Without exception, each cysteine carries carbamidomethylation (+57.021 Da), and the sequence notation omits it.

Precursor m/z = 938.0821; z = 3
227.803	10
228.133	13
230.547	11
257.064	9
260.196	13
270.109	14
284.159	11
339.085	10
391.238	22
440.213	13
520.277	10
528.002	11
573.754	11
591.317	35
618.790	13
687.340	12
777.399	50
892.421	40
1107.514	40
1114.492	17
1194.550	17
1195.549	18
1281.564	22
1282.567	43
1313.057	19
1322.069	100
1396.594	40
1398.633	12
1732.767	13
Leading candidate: AVGTEQTGEHAATYDSSSQDWAEMLK
Conf.: very likely
Molecular formula: C118H178N32O46S; Share of listed intensity explained: 60%; Bond coverage: 12 of 25; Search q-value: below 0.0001; Organism: Bacillus subtilis; Neutral mass: 2811.224 Da
Peaks accounted for: 260.196 [y2 +LK] | 391.238 [y3 +M] | 520.277 [y4 +E] | 591.317 [y5 +A] | 777.399 [y6 +W] | 892.421 [y7 +D] | 1107.514 [y9 +SQ] | 1194.550 [y10 +S] | 1281.564 [y11 +S] | 1396.594 [y12 +D] | 228.133 [b3 +AVG] | 687.340 [b7] | 1313.057 [y24-17^2] | 440.213 [b5-18] | 618.790 [b13-17^2] | 1398.633 [b14-18] | 1195.549 [y10 isotope]

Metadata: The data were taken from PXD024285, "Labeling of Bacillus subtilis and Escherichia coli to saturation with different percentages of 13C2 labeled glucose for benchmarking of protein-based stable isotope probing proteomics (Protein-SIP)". Organisms in this study: Escherichia coli and Bacillus subtilis subsp. subtilis 6051-HGW. Proteolysis was carried out with trypsin. Mass spectrometer Q Exactive Plus, fragmentation HCD.